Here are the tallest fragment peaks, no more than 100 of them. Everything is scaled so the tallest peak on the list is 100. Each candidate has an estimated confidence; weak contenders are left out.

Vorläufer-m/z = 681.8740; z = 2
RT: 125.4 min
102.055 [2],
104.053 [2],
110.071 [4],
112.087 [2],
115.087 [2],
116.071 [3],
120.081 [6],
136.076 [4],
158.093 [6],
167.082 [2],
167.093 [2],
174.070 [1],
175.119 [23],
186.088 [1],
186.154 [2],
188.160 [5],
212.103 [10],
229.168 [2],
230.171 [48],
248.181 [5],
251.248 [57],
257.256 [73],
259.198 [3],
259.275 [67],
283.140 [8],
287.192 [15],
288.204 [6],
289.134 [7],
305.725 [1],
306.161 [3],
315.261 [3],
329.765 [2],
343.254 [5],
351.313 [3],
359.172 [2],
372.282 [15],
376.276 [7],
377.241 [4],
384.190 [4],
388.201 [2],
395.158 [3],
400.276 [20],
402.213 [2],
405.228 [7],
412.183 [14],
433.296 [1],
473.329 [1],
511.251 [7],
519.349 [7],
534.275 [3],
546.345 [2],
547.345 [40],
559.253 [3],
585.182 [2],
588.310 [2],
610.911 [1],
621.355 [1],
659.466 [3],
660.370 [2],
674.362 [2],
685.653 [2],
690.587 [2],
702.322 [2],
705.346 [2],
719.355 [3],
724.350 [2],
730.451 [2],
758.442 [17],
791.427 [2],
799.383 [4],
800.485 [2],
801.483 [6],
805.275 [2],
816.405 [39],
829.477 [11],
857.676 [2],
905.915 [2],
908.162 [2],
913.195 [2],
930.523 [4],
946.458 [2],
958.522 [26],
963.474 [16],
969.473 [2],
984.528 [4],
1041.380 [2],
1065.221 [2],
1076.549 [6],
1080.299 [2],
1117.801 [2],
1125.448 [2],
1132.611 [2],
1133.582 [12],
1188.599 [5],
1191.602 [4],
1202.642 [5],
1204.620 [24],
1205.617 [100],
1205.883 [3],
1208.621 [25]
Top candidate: (+229.16)-GIFPNAEVMR
Chance of being right: 0.99
Other candidates: nothing close
Modified residues: a TMT 6/10/11-plex tag on the N-terminus
Precursor mass error: +0.4 ppm
Bond coverage: 9 of 9
Measured neutral mass: 1361.733 Da
Stretches of unproven order: none
Peak annotations: 102.055: imm E; 104.053: imm M; 112.087: imm R-NH3; 120.081: imm F; 158.093: y1-NH3; 175.119: y1; 230.171: tag ion; 259.198: a1; 283.140: internal PNA; 287.192: b1; 289.134: y2-NH3; 306.161: y2; 359.172: internal FPN; 372.282: a2; 388.201: y3-NH3; 400.276: b2; 405.228: y3; 412.183: internal PNAE; 511.251: internal PNAEV; 519.349: a3; 534.275: y4; 547.345: b3; 702.322: y6-NH3; 719.355: y6; 730.451: a5; 758.442: b5; 799.383: y7-NH3; 801.483: a6; 816.405: y7; 829.477: b6; 930.523: a7; 958.522: b7; 963.474: y8; 1076.549: y9

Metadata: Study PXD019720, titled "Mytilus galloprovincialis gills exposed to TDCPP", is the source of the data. The sample analysed here came from Mytilus galloprovincialis. Experimental condition: run type: fraction series; material: gills; mixed conditions: control, solvent control (acetone) and TDCPP 10 µg/L at 7 and 28 days; extract: high pH reversed-phase peptide fraction; fraction: fraction 6. Proteins were proteolysed with trypsin. Note that the instrument was LTQ Orbitrap Elite.